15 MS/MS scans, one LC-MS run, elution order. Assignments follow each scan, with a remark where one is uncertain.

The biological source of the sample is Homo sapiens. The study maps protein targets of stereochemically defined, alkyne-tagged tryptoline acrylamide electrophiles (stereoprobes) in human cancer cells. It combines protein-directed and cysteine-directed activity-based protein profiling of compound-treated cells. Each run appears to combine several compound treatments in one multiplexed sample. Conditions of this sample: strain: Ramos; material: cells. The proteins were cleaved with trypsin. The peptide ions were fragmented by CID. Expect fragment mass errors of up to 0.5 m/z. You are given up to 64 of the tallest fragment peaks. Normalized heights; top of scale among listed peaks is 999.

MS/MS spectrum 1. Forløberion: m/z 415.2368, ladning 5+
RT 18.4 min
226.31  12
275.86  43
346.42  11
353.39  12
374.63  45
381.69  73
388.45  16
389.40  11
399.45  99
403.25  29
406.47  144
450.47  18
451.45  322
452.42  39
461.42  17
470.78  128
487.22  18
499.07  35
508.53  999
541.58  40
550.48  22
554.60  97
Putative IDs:
* [+304.2071]-GHDEREHPFLVK[+304.2071] [98%]
What each peak is: [(275.86, "y2^2"), (451.45, "y1"), (452.42, "y1+i"), (470.78, "b9^3"), (508.53, "b10^3"), (550.48, "y2")]

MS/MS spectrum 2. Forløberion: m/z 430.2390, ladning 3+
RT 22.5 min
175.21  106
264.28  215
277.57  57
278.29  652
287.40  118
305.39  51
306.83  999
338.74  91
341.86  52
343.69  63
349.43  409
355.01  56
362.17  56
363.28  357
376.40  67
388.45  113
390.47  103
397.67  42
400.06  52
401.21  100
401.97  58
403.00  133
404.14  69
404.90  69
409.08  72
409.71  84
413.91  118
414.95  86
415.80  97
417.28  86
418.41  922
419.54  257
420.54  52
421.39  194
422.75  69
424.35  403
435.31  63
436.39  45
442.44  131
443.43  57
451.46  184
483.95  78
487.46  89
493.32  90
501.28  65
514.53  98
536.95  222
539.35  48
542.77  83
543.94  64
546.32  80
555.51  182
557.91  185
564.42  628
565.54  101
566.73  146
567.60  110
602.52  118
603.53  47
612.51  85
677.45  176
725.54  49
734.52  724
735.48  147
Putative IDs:
* [+304.2071]-LHGLEMER [99%]
What each peak is: [(175.21, "y1"), (278.29, "b2^2"), (306.83, "b3^2"), (363.28, "b4^2"), (390.47, "a1"), (417.28, "y3-H2O"), (418.41, "b1"), (419.54, "b1+i"), (424.35, "prec-H2O^3"), (435.31, "y3"), (493.32, "b6^2"), (555.51, "b2"), (557.91, "b7^2"), (564.42, "y4"), (565.54, "y4+i"), (612.51, "b3"), (677.45, "y5"), (725.54, "b4"), (734.52, "y6"), (735.48, "y6+i")]

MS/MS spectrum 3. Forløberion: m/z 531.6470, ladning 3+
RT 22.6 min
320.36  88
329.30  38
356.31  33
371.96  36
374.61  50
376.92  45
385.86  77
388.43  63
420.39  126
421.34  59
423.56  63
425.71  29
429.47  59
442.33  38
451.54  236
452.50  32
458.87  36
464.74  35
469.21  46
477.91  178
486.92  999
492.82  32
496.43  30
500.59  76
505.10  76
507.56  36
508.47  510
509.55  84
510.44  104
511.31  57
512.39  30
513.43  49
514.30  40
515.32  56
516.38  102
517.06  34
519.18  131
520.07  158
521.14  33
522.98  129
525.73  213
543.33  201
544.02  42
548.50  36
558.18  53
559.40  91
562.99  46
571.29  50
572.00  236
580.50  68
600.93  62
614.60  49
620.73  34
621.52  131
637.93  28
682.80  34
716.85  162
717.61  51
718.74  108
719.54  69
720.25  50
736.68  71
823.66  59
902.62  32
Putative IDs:
* [+304.2071]-HGGTLSDLGK[+304.2071] [99%]
What each peak is: [(420.39, "b6-H2O^2"), (442.33, "b1"), (451.54, "y1"), (452.50, "y1+i"), (477.91, "b7-H2O^2"), (486.92, "b7^2"), (508.47, "y2"), (509.55, "y2+i"), (510.44, "y7-H2O^2"), (525.73, "prec-H2O^3"), (543.33, "b8^2"), (572.00, "b9^2"), (621.52, "y3"), (736.68, "y4"), (823.66, "y5")]

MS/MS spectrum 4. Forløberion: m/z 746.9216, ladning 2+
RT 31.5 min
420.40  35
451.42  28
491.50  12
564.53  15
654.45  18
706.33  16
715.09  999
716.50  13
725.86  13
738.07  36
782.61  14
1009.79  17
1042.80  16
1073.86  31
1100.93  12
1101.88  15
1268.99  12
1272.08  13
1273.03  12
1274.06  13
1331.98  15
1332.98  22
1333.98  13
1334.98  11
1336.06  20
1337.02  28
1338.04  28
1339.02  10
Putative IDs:
* [+304.2071]-DAYQM[+15.9949]LK[+304.2071] [90%]
What each peak is: [(420.40, "b1"), (451.42, "y1"), (564.53, "y2"), (738.07, "prec-H2O^2"), (1073.86, "y6")]

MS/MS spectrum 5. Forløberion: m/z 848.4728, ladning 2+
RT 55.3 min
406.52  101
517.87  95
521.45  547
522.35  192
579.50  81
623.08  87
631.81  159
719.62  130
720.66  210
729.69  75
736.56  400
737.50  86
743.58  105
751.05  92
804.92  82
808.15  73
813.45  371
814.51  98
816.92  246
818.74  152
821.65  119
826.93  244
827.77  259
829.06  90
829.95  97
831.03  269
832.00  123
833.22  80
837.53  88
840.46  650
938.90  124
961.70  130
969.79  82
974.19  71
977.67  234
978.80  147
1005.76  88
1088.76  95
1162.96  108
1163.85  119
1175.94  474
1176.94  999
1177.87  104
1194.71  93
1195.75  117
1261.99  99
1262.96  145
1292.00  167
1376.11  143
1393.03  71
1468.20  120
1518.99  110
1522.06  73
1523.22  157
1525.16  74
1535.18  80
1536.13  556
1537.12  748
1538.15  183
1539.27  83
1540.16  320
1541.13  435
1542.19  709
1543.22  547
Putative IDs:
* [+304.2071]-TDSQLQGQVLFR [99%]
What each peak is: [(406.52, "b1"), (521.45, "b2"), (522.35, "b2+i"), (719.62, "y6"), (736.56, "b4"), (737.50, "b4+i"), (821.65, "a5"), (977.67, "b6"), (978.80, "b6+i"), (1088.76, "y9"), (1175.94, "y10"), (1261.99, "b9"), (1522.06, "b11")]

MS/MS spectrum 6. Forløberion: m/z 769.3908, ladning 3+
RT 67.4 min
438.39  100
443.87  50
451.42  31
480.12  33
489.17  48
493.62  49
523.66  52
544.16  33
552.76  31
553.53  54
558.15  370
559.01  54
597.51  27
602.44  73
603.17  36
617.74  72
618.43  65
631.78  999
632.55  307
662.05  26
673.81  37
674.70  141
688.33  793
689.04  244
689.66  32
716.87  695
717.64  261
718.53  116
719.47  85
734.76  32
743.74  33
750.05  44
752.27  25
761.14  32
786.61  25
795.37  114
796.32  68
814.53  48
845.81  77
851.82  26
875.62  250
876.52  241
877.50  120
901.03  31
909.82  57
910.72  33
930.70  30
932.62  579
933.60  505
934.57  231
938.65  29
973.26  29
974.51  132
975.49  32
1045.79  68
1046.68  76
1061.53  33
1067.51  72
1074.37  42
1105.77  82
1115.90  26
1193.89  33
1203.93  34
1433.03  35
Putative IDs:
* [+304.2071]-HIYPAVEFLGPC[+57.0215]EQGER [99%]
What each peak is: [(438.39, "y7^2"), (523.66, "y9^2"), (558.15, "b7^2"), (618.43, "y5"), (631.78, "b8^2"), (688.33, "b9^2"), (716.87, "b10^2"), (795.37, "y14^2"), (875.62, "y7"), (909.82, "b13^2"), (932.62, "y8"), (1045.79, "y9")]

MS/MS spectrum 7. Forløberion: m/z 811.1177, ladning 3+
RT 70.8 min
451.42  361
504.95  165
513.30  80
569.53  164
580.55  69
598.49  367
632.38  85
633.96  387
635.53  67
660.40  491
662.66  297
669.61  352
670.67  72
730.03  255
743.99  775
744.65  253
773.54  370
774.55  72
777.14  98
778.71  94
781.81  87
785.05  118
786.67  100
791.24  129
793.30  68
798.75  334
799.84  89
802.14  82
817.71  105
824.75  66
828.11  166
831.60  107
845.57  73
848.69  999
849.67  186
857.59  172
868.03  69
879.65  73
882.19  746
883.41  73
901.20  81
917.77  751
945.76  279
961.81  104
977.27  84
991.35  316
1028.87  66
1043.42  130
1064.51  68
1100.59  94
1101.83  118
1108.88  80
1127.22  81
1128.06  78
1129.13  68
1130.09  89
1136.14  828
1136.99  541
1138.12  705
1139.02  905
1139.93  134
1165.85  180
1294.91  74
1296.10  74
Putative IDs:
* [+304.2071]-AK[+304.2071]AEEEGYFEAFK[+304.2071] [99%]
What each peak is: [(451.42, "y1"), (504.95, "b4^2"), (569.53, "b5^2"), (580.55, "y2-H2O"), (598.49, "y2"), (633.96, "b6^2"), (662.66, "b7^2"), (669.61, "y3"), (670.67, "y3+i"), (743.99, "b8^2"), (777.14, "y10^2"), (798.75, "y4"), (799.84, "y4+i"), (817.71, "b9^2"), (879.65, "b3"), (882.19, "b10^2"), (917.77, "b11^2"), (945.76, "y5"), (991.35, "b12^2"), (1028.87, "y12^2"), (1108.88, "y6"), (1165.85, "y7"), (1294.91, "y8")]

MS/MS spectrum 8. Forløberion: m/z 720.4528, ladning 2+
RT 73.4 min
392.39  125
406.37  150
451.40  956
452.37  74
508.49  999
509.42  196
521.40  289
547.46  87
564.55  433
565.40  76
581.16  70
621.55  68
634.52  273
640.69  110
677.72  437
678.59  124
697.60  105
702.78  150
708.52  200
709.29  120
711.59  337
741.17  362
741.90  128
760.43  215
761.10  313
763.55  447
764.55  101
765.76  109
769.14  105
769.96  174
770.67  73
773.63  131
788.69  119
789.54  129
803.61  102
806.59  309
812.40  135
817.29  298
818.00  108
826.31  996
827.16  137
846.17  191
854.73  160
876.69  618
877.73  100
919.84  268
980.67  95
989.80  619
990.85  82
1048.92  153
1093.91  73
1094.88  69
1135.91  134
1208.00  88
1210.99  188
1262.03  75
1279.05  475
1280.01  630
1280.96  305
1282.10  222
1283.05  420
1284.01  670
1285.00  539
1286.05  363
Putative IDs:
* [+304.2071]-SELEILK[+304.2071] [60%]
* [+304.2071]-SELELLK[+304.2071] [35%]
What each peak is (best match): [(392.39, "b1"), (451.40, "y1"), (452.37, "y1+i"), (521.40, "b2"), (547.46, "y2-NH3"), (564.55, "y2"), (565.40, "y2+i"), (634.52, "b3"), (677.72, "y3"), (678.59, "y3+i"), (711.59, "prec-H2O^2"), (763.55, "b4"), (764.55, "b4+i"), (788.69, "y4-H2O"), (789.54, "y4-NH3"), (806.59, "y4"), (876.69, "b5"), (877.73, "b5+i"), (919.84, "y5"), (989.80, "b6"), (990.85, "b6+i"), (1048.92, "y6")]

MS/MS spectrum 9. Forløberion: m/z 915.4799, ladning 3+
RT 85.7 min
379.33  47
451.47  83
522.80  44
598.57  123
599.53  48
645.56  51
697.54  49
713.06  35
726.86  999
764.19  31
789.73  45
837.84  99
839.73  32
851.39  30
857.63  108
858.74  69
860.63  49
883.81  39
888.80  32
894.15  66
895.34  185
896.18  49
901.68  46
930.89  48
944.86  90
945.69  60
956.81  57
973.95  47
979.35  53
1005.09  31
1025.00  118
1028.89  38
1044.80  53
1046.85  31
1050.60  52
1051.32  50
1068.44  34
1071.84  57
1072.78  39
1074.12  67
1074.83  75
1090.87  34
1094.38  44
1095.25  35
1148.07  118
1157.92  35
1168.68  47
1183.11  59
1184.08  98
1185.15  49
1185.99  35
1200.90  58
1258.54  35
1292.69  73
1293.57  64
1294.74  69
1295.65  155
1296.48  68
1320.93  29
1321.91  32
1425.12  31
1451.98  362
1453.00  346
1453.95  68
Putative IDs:
* [+304.2071]-AGPDSAGIALYSHEDVC[+57.0215]VFK[+304.2071] [99%]
What each peak is: [(451.47, "y1"), (598.57, "y2"), (599.53, "y2+i"), (645.56, "b4"), (697.54, "y3"), (837.84, "b14^2"), (857.63, "y4"), (858.74, "y4+i"), (860.63, "b7"), (895.34, "b15^2"), (944.86, "b16^2"), (956.81, "y5"), (1044.80, "b9"), (1050.60, "y16^2"), (1071.84, "y6"), (1072.78, "y6+i"), (1074.12, "b18^2"), (1157.92, "b10"), (1200.90, "y7"), (1320.93, "b11")]

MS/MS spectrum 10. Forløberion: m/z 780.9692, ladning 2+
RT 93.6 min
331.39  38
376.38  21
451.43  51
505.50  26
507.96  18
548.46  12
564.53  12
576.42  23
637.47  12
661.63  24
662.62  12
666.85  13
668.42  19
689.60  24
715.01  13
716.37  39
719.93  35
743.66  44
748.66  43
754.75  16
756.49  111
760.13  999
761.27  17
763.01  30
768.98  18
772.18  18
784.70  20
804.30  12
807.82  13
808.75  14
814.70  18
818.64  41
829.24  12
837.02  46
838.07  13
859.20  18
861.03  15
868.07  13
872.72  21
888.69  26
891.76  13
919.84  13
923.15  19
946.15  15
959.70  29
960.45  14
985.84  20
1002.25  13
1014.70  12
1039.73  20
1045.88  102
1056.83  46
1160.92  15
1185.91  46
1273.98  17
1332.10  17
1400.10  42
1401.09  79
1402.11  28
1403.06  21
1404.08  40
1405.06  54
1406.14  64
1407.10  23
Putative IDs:
* [+304.2071]-AEALETLQIIR [90%]
What each peak is: [(376.38, "b1"), (505.50, "b2"), (576.42, "b3"), (661.63, "a4"), (689.60, "b4"), (743.66, "y6"), (818.64, "b5"), (872.72, "y7"), (985.84, "y8"), (1039.73, "y9-NH3"), (1056.83, "y9"), (1185.91, "y10")]

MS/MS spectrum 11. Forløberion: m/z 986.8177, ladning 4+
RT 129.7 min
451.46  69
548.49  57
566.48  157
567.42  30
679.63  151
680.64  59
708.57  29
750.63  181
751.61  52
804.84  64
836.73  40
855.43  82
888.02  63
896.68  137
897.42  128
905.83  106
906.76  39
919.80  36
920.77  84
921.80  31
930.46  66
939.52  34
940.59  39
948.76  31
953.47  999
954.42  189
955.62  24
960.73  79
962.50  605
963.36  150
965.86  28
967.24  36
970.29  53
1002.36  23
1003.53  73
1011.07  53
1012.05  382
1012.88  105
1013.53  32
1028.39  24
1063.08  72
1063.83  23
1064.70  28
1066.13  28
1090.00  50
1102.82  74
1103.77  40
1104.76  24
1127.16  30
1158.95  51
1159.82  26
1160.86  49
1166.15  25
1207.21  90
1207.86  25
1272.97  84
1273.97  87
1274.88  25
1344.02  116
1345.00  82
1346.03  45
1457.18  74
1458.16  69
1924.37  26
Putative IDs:
* [+304.2071]-EK[+304.2071]QEEELLTTLPPPTPSQINAVGIAIDK[+304.2071] [90%]
What each peak is: [(451.46, "y1"), (548.49, "y2-H2O"), (566.48, "y2"), (567.42, "y2+i"), (679.63, "y3"), (680.64, "y3+i"), (750.63, "y4"), (751.61, "y4+i"), (804.84, "b8^2"), (855.43, "b9^2"), (896.68, "b10-H2O^2"), (905.83, "b10^2 or y15-H2O^2"), (920.77, "y6"), (921.80, "y6+i"), (1012.05, "y17^2")]

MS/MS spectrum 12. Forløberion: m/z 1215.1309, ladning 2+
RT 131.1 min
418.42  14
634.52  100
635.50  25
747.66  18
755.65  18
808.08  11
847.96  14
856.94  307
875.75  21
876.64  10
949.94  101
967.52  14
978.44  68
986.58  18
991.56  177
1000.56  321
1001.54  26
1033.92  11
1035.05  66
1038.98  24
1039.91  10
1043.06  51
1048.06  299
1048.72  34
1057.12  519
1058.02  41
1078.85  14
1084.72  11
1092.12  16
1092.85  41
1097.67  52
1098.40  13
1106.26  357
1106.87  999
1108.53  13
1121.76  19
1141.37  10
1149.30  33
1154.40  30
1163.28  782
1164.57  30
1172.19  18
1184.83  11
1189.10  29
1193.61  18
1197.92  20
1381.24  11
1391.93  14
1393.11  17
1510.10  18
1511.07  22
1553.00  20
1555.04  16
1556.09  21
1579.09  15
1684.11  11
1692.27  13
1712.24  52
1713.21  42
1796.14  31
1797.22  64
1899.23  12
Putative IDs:
* [+304.2071]-LTDIQYGREESDWTIVLS [99%]
What each peak is: [(634.52, "b3"), (635.50, "b3+i"), (875.75, "b5"), (876.64, "b5+i"), (949.94, "b13^2"), (1038.98, "b6"), (1039.91, "b6+i"), (1106.26, "b16^2"), (1712.24, "b12"), (1713.21, "b12+i"), (1796.14, "y15")]

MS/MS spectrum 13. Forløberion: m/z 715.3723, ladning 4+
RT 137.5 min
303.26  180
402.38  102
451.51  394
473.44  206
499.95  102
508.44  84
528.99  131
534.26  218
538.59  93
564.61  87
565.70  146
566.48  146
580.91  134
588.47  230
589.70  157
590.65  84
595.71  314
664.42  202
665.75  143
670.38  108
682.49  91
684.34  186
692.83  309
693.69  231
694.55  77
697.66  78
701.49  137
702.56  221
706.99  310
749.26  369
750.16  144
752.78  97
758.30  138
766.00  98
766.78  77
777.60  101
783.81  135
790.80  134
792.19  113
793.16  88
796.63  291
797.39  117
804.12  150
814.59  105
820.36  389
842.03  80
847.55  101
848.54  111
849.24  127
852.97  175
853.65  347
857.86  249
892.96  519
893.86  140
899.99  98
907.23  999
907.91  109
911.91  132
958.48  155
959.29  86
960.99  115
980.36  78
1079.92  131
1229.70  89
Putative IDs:
* [+304.2071]-HLLESTVNQGLSEAMNELDAVQR [99%]
What each peak is: [(303.26, "y2"), (402.38, "y3"), (473.44, "y4"), (588.47, "y5"), (692.83, "b10^2"), (701.49, "y6"), (749.26, "b11^2"), (892.96, "b14^2"), (958.48, "b15^2"), (1079.92, "b17^2")]

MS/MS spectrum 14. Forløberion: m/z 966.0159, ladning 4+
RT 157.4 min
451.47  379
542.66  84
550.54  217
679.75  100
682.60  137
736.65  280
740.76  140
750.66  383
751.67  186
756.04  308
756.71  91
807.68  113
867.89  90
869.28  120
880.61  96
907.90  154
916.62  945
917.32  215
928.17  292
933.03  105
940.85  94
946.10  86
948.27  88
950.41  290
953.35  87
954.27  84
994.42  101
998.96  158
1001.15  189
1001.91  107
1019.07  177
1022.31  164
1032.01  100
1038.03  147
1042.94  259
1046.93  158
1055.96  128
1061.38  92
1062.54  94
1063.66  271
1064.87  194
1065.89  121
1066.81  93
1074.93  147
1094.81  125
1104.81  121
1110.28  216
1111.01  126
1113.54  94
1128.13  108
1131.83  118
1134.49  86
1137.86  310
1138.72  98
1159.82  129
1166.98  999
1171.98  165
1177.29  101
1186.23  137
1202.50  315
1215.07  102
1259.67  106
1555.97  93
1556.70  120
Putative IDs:
* [+304.2071]-VLEVAK[+304.2071]DFPEYTFAIADEEDYAGEVK[+304.2071] [99%]
What each peak is: [(451.47, "y1"), (550.54, "y2"), (682.60, "b7^2"), (736.65, "y4"), (756.04, "b8^2"), (807.68, "y5"), (869.28, "b10^2"), (1001.15, "b12^2"), (1074.93, "b13^2"), (1110.28, "b14^2"), (1166.98, "b15^2"), (1202.50, "b16^2"), (1259.67, "b17^2")]

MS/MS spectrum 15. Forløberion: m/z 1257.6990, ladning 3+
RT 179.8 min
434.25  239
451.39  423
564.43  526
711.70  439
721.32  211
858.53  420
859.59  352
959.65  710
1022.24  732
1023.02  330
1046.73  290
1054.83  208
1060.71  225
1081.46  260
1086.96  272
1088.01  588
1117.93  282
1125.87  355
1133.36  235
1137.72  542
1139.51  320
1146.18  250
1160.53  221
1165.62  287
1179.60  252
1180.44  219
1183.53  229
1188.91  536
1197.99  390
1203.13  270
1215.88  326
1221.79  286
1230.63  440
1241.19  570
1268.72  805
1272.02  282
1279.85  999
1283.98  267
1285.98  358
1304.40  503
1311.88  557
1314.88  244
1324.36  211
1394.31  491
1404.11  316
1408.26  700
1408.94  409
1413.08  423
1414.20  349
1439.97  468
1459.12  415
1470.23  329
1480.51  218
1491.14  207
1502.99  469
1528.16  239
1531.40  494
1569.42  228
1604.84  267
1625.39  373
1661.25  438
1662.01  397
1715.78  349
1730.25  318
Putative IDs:
* [+304.2071]-EPTVDISPDTVGTLSLIMLAQAQEVFFLK[+304.2071] [90%]
What each peak is: [(434.25, "b1"), (451.39, "y1"), (564.43, "y2"), (711.70, "y3"), (858.53, "y4"), (959.65, "b6"), (1046.73, "b7"), (1086.96, "y6"), (1088.01, "b18^2"), (1179.60, "b20^2"), (1285.98, "y8"), (1314.88, "y21^2"), (1604.84, "b27^2"), (1661.25, "b28^2")]